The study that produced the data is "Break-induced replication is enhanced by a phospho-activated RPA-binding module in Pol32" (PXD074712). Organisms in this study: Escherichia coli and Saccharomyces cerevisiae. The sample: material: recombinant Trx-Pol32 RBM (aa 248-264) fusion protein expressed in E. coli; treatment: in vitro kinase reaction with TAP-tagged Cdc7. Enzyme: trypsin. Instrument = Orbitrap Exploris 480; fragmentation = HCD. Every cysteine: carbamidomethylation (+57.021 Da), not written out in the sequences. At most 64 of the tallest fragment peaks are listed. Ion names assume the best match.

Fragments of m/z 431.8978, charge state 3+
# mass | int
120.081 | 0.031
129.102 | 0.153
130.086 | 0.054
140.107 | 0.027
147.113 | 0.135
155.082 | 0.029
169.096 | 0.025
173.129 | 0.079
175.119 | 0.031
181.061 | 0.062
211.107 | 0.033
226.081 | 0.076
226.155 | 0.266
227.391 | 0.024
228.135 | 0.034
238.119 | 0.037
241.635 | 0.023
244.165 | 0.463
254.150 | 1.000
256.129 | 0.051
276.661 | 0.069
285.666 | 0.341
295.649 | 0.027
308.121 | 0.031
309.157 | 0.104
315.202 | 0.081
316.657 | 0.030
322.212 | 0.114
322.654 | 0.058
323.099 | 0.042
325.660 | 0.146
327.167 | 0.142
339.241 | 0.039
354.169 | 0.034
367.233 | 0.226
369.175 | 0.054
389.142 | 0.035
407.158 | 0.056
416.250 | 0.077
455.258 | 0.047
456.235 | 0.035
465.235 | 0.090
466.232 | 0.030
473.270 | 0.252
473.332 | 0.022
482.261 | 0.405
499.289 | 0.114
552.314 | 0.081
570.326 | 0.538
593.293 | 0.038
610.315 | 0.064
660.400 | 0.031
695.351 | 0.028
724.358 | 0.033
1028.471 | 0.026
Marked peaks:
129.102,y1-H2O
130.086,y1-NH3
140.107,b1
147.113,y1
155.082,PG internal
169.096,AP internal
226.155,a2
228.135,y5-H2O++
238.119,PGT-H2O internal
244.165,y2
254.150,b2
256.129,PGT internal
276.661,y6-H2O++
285.666,y6++
315.202,y3
327.167,PGTA internal
339.241,a3
367.233,b3
416.250,y4
455.258,y5-H2O
465.235,b4-NH3
473.270,y5
482.261,b4
552.314,y6-H2O
570.326,y6
593.293,b5-NH3
610.315,b5
724.358,b6
Suggested sequence: [Delta:H(2)C(2)]-LNIDQNPGTAPK (90%)
Calculated monoisotopic mass: 1292.6725 Da
Share of listed intensity explained: 78%
Cleavages seen: 11 of 11
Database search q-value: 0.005
Protein: Thioredoxin 1 (trxA, P0AA27)
Protein positions: 59-70